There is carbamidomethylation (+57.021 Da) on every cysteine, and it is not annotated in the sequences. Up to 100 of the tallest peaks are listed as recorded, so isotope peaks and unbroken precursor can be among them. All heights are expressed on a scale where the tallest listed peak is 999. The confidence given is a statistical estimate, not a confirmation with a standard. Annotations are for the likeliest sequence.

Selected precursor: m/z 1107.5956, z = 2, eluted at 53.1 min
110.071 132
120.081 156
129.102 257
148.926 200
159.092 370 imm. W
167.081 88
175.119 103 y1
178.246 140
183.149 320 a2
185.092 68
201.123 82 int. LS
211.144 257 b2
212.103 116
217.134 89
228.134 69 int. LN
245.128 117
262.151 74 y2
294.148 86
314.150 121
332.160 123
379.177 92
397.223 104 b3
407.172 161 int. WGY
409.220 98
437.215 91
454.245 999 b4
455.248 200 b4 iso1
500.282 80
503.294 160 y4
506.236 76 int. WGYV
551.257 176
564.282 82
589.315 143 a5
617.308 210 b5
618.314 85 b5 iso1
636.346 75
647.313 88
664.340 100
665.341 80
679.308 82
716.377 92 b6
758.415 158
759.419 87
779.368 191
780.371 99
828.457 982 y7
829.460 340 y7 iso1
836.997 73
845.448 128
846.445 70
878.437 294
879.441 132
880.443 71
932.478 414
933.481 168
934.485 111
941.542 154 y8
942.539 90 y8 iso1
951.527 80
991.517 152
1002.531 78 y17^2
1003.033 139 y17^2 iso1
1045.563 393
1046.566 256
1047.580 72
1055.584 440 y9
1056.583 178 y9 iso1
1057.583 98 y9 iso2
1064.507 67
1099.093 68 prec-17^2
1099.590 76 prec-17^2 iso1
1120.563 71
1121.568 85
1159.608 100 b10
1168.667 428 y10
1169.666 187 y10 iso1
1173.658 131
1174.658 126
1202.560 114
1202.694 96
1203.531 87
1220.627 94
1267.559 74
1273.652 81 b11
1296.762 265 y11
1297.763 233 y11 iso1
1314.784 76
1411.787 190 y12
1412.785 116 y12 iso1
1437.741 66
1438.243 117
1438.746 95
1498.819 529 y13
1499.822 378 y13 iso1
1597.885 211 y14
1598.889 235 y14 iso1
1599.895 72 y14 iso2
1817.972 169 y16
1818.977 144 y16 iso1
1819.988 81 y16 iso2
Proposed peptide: [+26.0157]-ALWGYVSDKLNIPVEQLSR 85%
Modifications: an acetaldehyde adduct on the N-terminus
Precursor error: -3.5 ppm
Matched intensity: 58%
Backbone bonds with an ion: 14 of 18
Precursor neutral mass: 2213.177 Da

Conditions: The sample analysed here came from Prevotella intermedia ATCC 25611 = DSM 20706. Experimental condition: strain: ATCC 25611. Enzymatic digestion was performed using trypsin. Acquisition was done on Orbitrap Fusion Lumos.